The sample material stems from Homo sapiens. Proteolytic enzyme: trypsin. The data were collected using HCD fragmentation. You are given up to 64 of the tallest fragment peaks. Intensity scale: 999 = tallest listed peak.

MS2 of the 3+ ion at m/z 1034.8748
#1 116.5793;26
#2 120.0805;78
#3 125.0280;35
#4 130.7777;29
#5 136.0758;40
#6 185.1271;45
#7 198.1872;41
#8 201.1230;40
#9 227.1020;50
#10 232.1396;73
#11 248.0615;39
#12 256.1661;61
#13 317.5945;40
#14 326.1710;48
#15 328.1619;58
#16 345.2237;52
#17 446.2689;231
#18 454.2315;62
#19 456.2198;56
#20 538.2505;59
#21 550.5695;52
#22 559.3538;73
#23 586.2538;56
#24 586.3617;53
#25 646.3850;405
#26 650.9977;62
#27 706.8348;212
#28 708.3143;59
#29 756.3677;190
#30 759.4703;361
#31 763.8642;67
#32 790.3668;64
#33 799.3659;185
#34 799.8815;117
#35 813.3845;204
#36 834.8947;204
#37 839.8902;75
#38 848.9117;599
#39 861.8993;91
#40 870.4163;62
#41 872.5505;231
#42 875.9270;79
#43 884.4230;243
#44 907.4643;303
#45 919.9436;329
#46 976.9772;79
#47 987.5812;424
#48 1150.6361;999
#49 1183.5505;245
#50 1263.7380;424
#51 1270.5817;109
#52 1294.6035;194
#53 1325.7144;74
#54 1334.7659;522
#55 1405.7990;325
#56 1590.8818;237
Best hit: VPEQEEDRTVSLQNAAAIYDLLSITLGR at M+1 (confidence 0.90)
Modified residues: none; Explained intensity: 75%; Species: Homo sapiens; Observed mass: 3101.603 Da (M+1 peak)
Fragment assignments:
232.14 → y2
345.22 → y3
446.27 → y4
559.35 → y5
646.39 → y6
759.47 → y7
872.55 → y8
987.58 → y9
1150.64 → y10
1263.74 → y11
1334.77 → y12
1405.80 → y13
1590.88 → y15
326.17 → b3
454.23 → b4
1183.55 → b10
1270.58 → b11
756.37 → b13^2
813.38 → b14^2
848.91 → b15^2
884.42 → b16^2
919.94 → b17^2
839.89 → b15-H2O^2
875.93 → b16-NH3^2
185.13 → internal AI
201.12 → internal TV
227.10 → internal PE
256.17 → internal AAI
328.16 → internal NAAA
136.08 → Y immonium